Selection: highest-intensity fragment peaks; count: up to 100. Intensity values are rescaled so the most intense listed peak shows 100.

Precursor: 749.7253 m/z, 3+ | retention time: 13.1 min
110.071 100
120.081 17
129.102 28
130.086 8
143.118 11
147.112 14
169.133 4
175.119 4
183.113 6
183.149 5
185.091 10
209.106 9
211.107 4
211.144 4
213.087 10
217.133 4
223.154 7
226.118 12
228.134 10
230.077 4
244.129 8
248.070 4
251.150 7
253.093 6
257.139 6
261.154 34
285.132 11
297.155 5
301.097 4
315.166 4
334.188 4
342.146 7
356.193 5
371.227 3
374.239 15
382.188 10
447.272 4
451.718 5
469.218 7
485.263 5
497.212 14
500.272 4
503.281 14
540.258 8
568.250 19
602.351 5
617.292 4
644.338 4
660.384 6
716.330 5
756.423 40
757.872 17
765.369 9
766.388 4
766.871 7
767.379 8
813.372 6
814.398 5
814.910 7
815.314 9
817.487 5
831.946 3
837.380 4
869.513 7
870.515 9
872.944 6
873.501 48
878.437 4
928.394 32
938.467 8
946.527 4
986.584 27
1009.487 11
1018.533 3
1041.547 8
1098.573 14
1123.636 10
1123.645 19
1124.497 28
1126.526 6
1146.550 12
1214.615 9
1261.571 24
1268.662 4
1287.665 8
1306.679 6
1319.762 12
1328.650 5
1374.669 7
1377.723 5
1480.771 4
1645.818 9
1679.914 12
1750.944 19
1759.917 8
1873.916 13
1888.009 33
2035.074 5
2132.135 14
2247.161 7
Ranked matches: {"DPFHASC(+57.02)LPVHIGTLVELNK": 0.99}
Formula: C101H159N27O29S | Share of listed intensity explained: 67% | Order not fixed by the main ion series: S6-C7, P9-V10, G13-T14
What each peak is: 110.071 = immonium H; 120.081 = immonium F; 129.102 = y1-H2O; 130.086 = y1-NH3; 147.112 = y1; 183.149 = internal LP-CO; 185.091 = a2; 211.144 = internal LP; 213.087 = b2; 223.154 = internal HI-CO; 228.134 = internal LN; 244.129 = y2-NH3; 248.070 = internal SC(+57.02); 251.150 = internal HI; 257.139 = internal FH-CO; 261.154 = y2; 285.132 = internal FH; 334.188 = internal PVH; 342.146 = b3-H2O; 371.227 = internal GTLV; 374.239 = y3; 382.188 = internal PFH; 447.272 = internal LPVH; 469.218 = a4; 497.212 = b4; 503.281 = y4; 540.258 = a5; 568.250 = b5; 602.351 = y5; 660.384 = y12(2+); 757.872 = b14-H2O(2+); 766.871 = b14(2+); 767.379 = b14(2+) M+1; 814.398 = b15-H2O(2+); 815.314 = b7; 831.946 = y15-NH3(2+); 872.944 = b16(2+); 873.501 = y8; 928.394 = b8; 986.584 = y9; 1123.645 = y10; 1261.571 = b11; 1319.762 = y12; 1374.669 = b12; 1645.818 = b15; 1679.914 = y15; 1750.944 = y16; 1873.916 = b17; 1888.009 = y17; 2035.074 = y18; 2132.135 = y19; 2247.161 = prec

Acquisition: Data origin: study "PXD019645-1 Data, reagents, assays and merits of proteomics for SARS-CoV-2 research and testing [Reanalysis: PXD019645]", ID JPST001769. Digestion was done with trypsin. The peptides were measured on Orbitrap Fusion Lumos.